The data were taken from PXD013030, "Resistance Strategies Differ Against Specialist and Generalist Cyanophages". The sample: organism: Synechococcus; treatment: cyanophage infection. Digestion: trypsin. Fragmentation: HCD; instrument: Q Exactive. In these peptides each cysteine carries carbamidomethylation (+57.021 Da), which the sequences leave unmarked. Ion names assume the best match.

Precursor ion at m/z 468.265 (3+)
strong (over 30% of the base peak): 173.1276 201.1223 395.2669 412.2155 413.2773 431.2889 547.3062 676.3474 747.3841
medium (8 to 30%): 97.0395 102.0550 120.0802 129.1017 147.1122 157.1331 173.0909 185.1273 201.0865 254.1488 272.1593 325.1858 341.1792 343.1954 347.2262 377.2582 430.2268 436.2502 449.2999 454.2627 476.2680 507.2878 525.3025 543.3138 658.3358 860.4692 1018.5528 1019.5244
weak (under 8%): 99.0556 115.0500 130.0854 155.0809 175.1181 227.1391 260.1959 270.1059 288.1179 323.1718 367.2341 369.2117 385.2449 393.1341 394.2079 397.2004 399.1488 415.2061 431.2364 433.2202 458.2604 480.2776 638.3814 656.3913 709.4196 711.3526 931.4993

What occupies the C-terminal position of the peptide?
That is lysine (K).

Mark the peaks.
* 102.0550 = immonium E
* 129.1017 = y(1)-H2O
* 130.0854 = y(1)-NH3
* 147.1122 = y(1)
* 157.1331 = int LA-CO
* 173.0909 = int AE-CO
* 173.1276 = a(2)
* 185.1273 = int LA
* 201.0865 = int AE
* 201.1223 = b(2)
* 254.1488 = b(3)-H2O
* 260.1959 = y(2)
* 270.1059 = int AES-H2O
* 272.1593 = b(3)
* 288.1179 = int AES
* 343.1954 = int ALSA
* 347.2262 = y(3)
* 367.2341 = b(4)-H2O
* 385.2449 = b(4)
* 454.2627 = b(5)-H2O
* 458.2604 = y(4)-H2O
* 476.2680 = y(4)
* 525.3025 = b(6)-H2O
* 543.3138 = b(6)
* 547.3062 = y(5)
* 638.3814 = b(7)-H2O
* 656.3913 = b(7)
* 658.3358 = y(6)-H2O
* 676.3474 = y(6)
* 709.4196 = b(8)-H2O
* 747.3841 = y(7)
* 860.4692 = y(8)
* 931.4993 = y(9)

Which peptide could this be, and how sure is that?
SLALSALAEAESLK (prob. 0.99)

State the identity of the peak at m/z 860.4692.
m/z 860.4692 is labelled y(8), which refers to the last 8 residues (LAEAESLK), charge 1+.

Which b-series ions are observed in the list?
b2, b3, b4, b6 and b7.